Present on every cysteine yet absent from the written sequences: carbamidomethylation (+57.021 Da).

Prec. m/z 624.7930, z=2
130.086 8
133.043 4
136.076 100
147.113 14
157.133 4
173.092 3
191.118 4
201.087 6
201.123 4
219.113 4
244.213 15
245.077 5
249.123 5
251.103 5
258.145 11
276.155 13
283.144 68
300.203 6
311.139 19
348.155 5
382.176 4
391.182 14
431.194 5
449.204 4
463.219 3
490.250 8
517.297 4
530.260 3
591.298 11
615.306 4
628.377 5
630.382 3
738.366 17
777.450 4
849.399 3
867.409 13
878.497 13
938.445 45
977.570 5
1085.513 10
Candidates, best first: {"YFAEFTVDEK": "99%"}
Mods: none | Formula: C59H81N11O19 | Calculated mass: 1247.5710 Da | Matched intensity: 83% | Protein: 14-3-3 protein 1 (EHI_025360, P42648) | Species: Entamoeba histolytica | Order not shown by the fragments: none
Identified fragments: 130.086 = y1-NH3, 136.076 = imm(Y), 147.113 = y1, 173.092 = internal AE-CO, 191.118 = internal FA-CO, 201.087 = internal AE, 201.123 = internal TV, 219.113 = internal FA, 245.077 = internal DE, 249.123 = internal FT, 258.145 = y2-H2O, 276.155 = y2, 283.144 = a2, 311.139 = b2, 348.155 = internal FAE, 382.176 = b3, 391.182 = y3, 449.204 = internal AEFT, 463.219 = internal FTVD, 490.250 = y4, 591.298 = y5, 738.366 = y6, 849.399 = y7-H2O, 867.409 = y7, 938.445 = y8, 1085.513 = y9
Further peaks fit a co-eluting peptide: GSQVTFIQLEK (2+, m/z 625.34): 517.297 = y4, 630.382 = y5, 777.450 = y6, 878.497 = y7, 977.570 = y8

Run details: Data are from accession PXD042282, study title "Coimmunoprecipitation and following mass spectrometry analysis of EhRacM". Species: Entamoeba histolytica HM-1:IMSS. Recorded for this sample: strain: HM-1:IMSS; material: trophozoites; genotype: HA-EhRacM overexpression; treatment: DSP crosslinking; medium: BIS medium; extract: anti-HA co-immunoprecipitation eluate. Enzyme: trypsin. Measurements were performed with Orbitrap Fusion Lumos as the instrument.